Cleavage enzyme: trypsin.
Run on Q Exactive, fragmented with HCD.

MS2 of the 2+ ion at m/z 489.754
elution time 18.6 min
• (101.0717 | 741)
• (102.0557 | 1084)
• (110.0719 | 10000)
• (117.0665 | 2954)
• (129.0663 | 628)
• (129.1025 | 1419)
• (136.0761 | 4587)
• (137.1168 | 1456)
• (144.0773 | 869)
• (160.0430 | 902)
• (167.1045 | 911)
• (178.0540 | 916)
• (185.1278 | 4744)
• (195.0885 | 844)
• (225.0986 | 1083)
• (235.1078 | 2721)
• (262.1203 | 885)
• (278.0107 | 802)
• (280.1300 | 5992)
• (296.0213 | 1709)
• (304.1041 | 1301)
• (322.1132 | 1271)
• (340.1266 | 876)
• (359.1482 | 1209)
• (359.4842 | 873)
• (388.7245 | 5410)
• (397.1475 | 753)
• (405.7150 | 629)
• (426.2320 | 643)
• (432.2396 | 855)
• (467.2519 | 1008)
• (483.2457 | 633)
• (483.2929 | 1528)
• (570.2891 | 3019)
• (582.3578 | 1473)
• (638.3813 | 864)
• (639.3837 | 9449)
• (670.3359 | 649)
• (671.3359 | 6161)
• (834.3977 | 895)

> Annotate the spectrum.
185.1278 (y_1), 483.2929 (y_4), 582.3578 (y_5), 639.3837 (y_6), 388.7245 (y_7^2+), 432.2396 (y_8^2+), 340.1266 (b_3), 397.1475 (b_4), 322.1132 (b_3-18), 195.0885 (int. HG), 225.0986 (int. SH), 101.0717 (imm. Q), 110.0719 (imm. H)

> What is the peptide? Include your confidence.
1. DSHGVAQVR[Label:13C(6)15N(4)]: very high